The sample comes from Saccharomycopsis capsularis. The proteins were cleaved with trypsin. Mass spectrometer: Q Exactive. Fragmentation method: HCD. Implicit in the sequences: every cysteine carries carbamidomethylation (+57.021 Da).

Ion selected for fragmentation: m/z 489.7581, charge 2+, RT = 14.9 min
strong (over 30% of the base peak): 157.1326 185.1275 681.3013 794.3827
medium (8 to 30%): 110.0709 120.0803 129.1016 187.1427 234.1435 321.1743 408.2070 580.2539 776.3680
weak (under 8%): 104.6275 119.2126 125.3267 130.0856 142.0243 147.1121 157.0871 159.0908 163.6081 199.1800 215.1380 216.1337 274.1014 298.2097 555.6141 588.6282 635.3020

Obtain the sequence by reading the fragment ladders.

The neutral mass of the precursor (m/z 489.7581, 2+) is 977.502 Da.

From a start of water plus a proton (19.018), the y ions read from the C-terminal end:
y1 147.1121: +128.0943 = K
y2 234.1435: +87.0314 = S
y3 321.1743: +87.0308 = S
y4 408.2070: +87.0327 = S
y6 580.2539: +172.0469 = possibly D + G (order not shown)
y7 681.3013: +101.0474 = T
y8 794.3827: +113.0814 = L/I
Last y ion to MH+: 184.13 = possibly A + L/I (order not shown)

Start at 1.007 (a proton) and follow the b series from the N-terminus:
b2 185.1275: +184.1202 = possibly A + L/I (order not shown)
b3 298.2097: +113.0822 = L/I

From these steps alone: [gap 184.1202]LT[gap 172.0469]SSSK. L is written for L/I.

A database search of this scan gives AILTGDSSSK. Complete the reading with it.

Gap 184.1202 -> AI (184.121)
Gap 172.0469 -> GD (172.048)
The whole peptide comes to 977.503 Da, against 977.502 measured.

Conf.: 99%
Peak annotations: 129.1016 = y1-H2O | 130.0856 = y1-NH3 | 147.1121 = y1 | 157.1326 = a2 | 185.1275 = b2 | 187.1427 = int. LT-CO | 215.1380 = int. LT | 216.1337 = y2-H2O | 234.1435 = y2 | 274.1014 = int. TGD | 298.2097 = b3 | 321.1743 = y3 | 408.2070 = y4 | 580.2539 = y6 | 681.3013 = y7 | 776.3680 = y8-H2O | 794.3827 = y8